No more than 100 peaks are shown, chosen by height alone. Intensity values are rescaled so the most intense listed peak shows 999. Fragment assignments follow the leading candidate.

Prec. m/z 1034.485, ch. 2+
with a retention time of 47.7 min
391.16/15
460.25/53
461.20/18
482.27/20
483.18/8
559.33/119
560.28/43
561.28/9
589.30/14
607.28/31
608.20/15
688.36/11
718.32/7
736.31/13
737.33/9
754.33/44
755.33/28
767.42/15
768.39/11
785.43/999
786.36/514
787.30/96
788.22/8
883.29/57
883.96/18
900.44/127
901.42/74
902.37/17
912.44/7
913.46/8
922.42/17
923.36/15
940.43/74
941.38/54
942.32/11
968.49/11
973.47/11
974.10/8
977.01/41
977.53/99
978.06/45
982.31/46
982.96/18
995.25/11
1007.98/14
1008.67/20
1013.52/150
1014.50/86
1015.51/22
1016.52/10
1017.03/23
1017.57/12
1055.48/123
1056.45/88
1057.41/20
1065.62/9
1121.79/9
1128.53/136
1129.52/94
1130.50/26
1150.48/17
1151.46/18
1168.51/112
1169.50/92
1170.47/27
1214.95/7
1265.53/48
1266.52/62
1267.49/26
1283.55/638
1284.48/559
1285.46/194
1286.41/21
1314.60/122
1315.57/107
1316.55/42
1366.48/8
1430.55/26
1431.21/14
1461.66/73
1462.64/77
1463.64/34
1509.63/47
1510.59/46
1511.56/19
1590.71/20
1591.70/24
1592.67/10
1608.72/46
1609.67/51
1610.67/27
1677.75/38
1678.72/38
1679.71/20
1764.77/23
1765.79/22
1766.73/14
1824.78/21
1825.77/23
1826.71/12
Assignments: 559.33 is y5+, 688.36 is y6+ +E, 785.43 is y7+ +P, 900.44 is y8+ +D, 1013.52 is y9+ +L, 1128.53 is y10+ +D, 1314.60 is y11+ +W, 1461.66 is y12+ +F, 1677.75 is y14+ +SE, 1824.78 is y15+ +F, 977.01 is y16++ +K, 607.28 is b5+, 754.33 is b6+ +F, 940.43 is b7+ +W, 1055.48 is b8+ +D, 1168.51 is b9+ +L, 1283.55 is b10+ +D, 1509.63 is b12+ +PE, 1608.72 is b13+ +V, 1764.77 is b14+ +R, 1265.53 is b10-H2O+, 1266.52 is b10-NH3+, 1591.70 is b13-NH3+, 560.28 is y5+ 13C, 608.20 is b5+ 13C, 786.36 is y7+ 13C, 901.42 is y8+ 13C, 941.38 is b7+ 13C, 1014.50 is y9+ 13C, 1056.45 is b8+ 13C, 1129.52 is y10+ 13C, 1169.50 is b9+ 13C, 1267.49 is b10-NH3+ 13C, 1284.48 is b10+ 13C, 1315.57 is y11+ 13C, 1462.64 is y12+ 13C, 1510.59 is b12+ 13C, 1592.67 is b13-NH3+ 13C, 1609.67 is b13+ 13C, 1678.72 is y14+ 13C, 1765.79 is b14+ 13C, 1825.77 is y15+ 13C
Peptide candidates:
- DKFSEFWDLDPEVRPTS - 99%
Monoisotopic mass: 2066.9585 Da; Cleavages seen: 13 of 16; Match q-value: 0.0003; From protein: Apolipoprotein C-III (APOC3, P02656); Residues: 79-95; Species: Homo sapiens; Measured neutral mass: 2066.955 Da; Order not fixed by the main ion series: S4-E5, P15-S17

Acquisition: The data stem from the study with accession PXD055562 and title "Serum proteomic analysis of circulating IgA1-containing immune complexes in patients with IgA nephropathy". The sample was prepared from Homo sapiens. The protease here was trypsin. Instrument | LTQ Orbitrap Velos. Fragment tolerance: 0.5 m/z.